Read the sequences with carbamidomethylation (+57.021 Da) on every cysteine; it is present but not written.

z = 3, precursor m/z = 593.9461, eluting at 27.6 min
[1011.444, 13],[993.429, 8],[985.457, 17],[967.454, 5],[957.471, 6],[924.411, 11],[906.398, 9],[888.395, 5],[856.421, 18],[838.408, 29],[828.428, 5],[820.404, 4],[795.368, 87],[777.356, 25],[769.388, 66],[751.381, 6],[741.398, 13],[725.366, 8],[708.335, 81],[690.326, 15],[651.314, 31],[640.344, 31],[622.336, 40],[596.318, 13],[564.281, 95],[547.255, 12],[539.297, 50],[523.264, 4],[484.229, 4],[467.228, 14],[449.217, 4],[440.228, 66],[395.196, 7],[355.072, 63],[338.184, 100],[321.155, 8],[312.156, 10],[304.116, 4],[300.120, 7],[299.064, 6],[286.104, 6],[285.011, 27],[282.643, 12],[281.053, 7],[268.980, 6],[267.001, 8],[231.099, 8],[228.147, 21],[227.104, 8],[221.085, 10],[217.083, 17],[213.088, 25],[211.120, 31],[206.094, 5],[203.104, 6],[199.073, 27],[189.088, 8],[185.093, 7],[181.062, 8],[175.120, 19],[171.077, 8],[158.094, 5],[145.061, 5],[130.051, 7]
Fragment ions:
y1: 175.120
y2: 338.184
y3: 467.228
y4: 564.281
y4(2+): 282.643
y5: 651.314
y6: 708.335
y7: 795.368
y8: 924.411
y9: 1011.444
b2: 228.147
b4: 440.228
b5: 539.297
b6: 640.344
b7: 769.388
b8: 856.421
b9: 985.457
y1-NH3: 158.094
y2-NH3: 321.155
y3-H2O: 449.217
y4-NH3: 547.255
y6-H2O: 690.326
y7-H2O: 777.356
y8-H2O: 906.398
y9-H2O: 993.429
b2-NH3: 211.120
b6-H2O: 622.336
b7-H2O: 751.381
b8-H2O: 838.408
b9-H2O: 967.454
b9-H2O(2+): 484.229
a7: 741.398
a8: 828.428
a9: 957.471
SG internal: 145.061
SP internal: 185.093
ES-CO internal: 189.088
ES-H2O internal: 199.073
TE-CO internal: 203.104
PD internal: 213.088
ES internal: 217.083
PE internal: 227.104
TE internal: 231.099
SES-H2O internal: 286.104
SES internal: 304.116
PDV internal: 312.156
Likeliest peptide: ARPDVTESESGSPEYR
How sure: 99%
PTMs: none | Molecular formula: C73H114N22O30 | Calculated monoisotopic mass: 1778.8071 Da | Precursor mass error: +5.2 ppm | Explained intensity: 84% | Precursor neutral mass: 1778.816 Da | Residues the ladder does not order: A1-R2, P3-D4

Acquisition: Sample: Homo sapiens. Fragmentation | HCD.